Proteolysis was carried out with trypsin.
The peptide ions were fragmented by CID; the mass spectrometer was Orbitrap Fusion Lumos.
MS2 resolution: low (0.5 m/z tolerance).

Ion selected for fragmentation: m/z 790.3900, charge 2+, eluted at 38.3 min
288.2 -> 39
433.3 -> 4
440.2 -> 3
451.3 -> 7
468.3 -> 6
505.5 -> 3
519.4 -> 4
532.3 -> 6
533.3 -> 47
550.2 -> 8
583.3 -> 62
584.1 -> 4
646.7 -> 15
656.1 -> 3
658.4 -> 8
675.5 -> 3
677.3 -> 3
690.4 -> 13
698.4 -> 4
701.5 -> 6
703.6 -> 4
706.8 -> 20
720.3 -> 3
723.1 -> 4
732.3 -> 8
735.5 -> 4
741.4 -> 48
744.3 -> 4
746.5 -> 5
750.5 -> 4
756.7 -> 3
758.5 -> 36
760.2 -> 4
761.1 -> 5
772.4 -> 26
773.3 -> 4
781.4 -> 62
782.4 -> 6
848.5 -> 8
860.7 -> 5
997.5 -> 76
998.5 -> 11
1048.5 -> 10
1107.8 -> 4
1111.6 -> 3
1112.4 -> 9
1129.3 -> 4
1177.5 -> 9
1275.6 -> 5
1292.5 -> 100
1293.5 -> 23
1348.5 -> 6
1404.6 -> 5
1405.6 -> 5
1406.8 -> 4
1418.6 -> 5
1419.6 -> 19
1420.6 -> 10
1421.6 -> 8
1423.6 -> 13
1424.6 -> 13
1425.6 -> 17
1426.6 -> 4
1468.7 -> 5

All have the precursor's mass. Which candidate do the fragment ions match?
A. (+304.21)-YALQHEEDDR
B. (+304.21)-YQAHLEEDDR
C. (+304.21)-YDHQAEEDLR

Candidate C, (+304.21)-YDHQAEEDLR.

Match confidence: 99%
Matched peaks: 288.2 [y2] | 440.2 [a1] | 468.3 [b1] | 532.3 [y4] | 583.3 [b2] | 646.7 [b8^2] | 720.3 [b3] | 732.3 [y6] | 781.4 [precursor-H2O^2] | 848.5 [b4] | 997.5 [y8] | 998.5 [y8 13C] | 1048.5 [b6] | 1112.4 [y9] | 1177.5 [b7] | 1275.6 [b8-NH3] | 1292.5 [b8] | 1293.5 [b8 13C] | 1405.6 [b9] | 1406.8 [b9 13C]